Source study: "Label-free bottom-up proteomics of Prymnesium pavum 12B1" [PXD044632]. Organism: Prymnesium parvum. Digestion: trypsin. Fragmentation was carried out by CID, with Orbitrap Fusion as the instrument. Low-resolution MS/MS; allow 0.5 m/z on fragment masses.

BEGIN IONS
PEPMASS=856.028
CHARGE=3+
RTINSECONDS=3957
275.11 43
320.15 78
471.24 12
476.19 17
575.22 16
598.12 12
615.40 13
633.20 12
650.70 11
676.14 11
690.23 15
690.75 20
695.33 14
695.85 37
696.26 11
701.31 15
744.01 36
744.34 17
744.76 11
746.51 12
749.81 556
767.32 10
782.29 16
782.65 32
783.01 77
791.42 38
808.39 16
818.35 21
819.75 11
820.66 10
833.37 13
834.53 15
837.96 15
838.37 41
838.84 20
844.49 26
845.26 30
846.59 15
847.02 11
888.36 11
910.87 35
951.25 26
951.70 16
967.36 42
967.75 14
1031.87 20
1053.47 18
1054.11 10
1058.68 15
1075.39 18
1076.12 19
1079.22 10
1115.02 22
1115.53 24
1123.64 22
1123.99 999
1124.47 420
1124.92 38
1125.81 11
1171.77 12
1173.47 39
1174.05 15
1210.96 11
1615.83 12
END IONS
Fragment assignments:
275.11  y3
791.42  y8
951.25  y9
690.75  y13²⁺
845.26  y16²⁺
910.87  y17²⁺
967.36  y18²⁺
1031.87  y19²⁺
1123.99  y21²⁺
749.81  y21³⁺
1173.47  y22²⁺
783.01  y22³⁺
320.15  b3
1115.02  y21-H2O²⁺
Candidates:
- GYVPSELMATHGEDQC(cam)TDNEGGAK: 0.99
Chemical formula: C104H160N30O42S2; Calculated mass: 2565.0748 Da; Matched intensity: 62%; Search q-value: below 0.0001; Taxon: Prymnesium parvum; Precursor neutral mass: 2565.062 Da